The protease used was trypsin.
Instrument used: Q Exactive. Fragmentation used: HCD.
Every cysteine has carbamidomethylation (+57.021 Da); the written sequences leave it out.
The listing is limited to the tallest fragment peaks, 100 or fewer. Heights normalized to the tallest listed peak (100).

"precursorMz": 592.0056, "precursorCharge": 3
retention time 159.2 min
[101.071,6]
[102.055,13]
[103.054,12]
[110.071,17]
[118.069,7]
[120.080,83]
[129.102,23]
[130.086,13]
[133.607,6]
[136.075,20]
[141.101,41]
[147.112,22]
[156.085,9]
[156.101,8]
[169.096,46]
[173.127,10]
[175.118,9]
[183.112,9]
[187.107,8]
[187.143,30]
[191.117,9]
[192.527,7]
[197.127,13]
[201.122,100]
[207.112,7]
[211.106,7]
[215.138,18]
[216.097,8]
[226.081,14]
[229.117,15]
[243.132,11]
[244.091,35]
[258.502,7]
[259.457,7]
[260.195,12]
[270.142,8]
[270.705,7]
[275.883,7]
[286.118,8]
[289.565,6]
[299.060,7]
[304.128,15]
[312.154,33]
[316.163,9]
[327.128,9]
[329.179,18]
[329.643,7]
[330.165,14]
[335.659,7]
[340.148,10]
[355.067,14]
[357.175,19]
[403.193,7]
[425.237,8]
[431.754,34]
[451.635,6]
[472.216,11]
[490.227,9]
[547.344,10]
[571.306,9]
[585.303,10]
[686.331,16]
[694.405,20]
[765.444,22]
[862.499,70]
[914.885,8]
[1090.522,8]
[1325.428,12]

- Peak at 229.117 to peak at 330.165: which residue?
  Gap 101.048: threonine (T), residue mass 101.048.

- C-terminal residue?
  Lysine, i.e. K.

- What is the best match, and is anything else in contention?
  {"DITINELLPAFSSLLK": "99%"}

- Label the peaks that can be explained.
  y1 = 147.112, y2 = 260.195, y3++ = 187.143, y5 = 547.344, y6 = 694.405, y7 = 765.444, y8 = 862.499, y8++ = 431.754, b2 = 229.117, b3 = 330.165, b6 = 686.331, y1-H2O = 129.102, y1-NH3 = 130.086, b2-H2O = 211.106, b3-H2O = 312.154, b4-H2O = 425.237, a2 = 201.122, internal-PA-CO = 141.101, internal-PA = 169.096, internal-IT-H2O = 197.127, internal-IT = 215.138, internal-NE-CO = 216.097, internal-NE-H2O = 226.081, internal-EL = 243.132, internal-NE = 244.091, internal-PAF = 316.163, internal-TIN = 329.179, internal-INE = 357.175, internal-PAFS = 403.193, internal-PAFSS = 490.227, imm. E = 102.055, imm. F = 120.080